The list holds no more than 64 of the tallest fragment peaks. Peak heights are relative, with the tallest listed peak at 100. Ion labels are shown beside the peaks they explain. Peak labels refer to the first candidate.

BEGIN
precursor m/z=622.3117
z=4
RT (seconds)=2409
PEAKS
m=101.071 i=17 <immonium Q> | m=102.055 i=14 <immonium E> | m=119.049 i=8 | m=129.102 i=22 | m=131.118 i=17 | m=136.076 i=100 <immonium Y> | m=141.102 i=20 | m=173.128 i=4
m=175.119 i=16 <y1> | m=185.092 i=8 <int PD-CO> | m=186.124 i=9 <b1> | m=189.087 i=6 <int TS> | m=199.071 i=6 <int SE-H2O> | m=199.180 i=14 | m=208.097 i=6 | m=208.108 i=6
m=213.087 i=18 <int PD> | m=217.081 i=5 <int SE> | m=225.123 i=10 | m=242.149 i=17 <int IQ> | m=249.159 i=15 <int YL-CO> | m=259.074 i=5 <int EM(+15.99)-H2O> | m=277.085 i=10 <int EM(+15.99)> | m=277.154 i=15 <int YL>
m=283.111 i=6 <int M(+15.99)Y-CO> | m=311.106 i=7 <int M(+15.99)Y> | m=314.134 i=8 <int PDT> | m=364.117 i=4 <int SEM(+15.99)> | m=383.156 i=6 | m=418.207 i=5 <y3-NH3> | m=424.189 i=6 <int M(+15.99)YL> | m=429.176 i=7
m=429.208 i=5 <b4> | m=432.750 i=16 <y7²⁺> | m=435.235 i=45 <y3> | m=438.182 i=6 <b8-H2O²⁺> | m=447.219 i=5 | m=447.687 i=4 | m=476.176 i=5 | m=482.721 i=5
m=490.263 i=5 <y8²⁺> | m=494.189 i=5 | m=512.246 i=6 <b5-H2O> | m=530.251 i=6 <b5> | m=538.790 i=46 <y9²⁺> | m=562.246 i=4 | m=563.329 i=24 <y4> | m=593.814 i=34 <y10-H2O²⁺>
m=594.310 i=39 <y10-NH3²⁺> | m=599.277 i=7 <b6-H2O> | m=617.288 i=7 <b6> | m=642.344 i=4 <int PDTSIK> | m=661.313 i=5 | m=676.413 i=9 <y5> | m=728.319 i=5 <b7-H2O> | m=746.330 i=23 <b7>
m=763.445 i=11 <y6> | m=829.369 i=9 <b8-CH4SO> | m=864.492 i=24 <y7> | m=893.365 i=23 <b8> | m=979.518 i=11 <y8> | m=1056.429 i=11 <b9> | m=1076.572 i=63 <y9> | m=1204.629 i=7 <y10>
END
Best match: (+57.02)-KGGETSEM(+15.99)YLIQPDTSIKPYR (weak, 45%); KGGE(+57.02)TSEM(+15.99)YLIQPDTSIKPYR (very weak, 25%)
These differ only in where the modification sits.
Precursor neutral mass: 2485.218 Da

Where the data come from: Organism: Mus musculus. Sample details: strain: CD1; material: plasma; extract: heparin-bound fraction; health: normal pancreas. Proteolytic enzyme: trypsin. Data were collected on Q Exactive.